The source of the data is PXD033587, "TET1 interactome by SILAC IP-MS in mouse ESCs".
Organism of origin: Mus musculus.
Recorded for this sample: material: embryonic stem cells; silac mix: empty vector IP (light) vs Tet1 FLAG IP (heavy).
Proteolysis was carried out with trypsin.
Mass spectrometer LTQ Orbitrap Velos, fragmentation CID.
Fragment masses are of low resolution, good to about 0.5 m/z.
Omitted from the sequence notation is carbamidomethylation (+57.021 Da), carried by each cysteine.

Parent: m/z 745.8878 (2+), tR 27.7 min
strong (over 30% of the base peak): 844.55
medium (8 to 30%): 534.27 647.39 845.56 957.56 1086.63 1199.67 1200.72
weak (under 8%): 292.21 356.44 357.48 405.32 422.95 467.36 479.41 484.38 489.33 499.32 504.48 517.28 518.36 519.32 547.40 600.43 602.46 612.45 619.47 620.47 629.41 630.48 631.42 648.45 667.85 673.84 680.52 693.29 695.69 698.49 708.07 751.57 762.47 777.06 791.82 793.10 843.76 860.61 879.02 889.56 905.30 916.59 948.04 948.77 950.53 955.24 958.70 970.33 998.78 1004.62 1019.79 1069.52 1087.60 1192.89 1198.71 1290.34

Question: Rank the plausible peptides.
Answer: YQLEIPENFATR[Label:13C(6)15N(4)] (confidence 0.99)

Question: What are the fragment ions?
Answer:
mz,ion
292.21,b2
405.32,b3
504.48,y4
517.28,b4-NH3
534.27,b4
619.47,a5
629.41,b5-H2O
647.39,b5
648.45,b5 iso1
844.55,y7
845.56,y7 iso1
957.56,y8
958.70,y8 iso1
1086.63,y9
1087.60,y9 iso1
1199.67,y10
1200.72,y10 iso1

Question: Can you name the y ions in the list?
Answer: y4, y7, y8, y9 and y10.

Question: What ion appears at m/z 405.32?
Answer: m/z 405.32 corresponds to b3, i.e. the first 3 residues (YQL), charge 1+.

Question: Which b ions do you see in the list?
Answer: b2, b3, b4 and b5.

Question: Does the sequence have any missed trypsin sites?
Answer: The peptide contains none.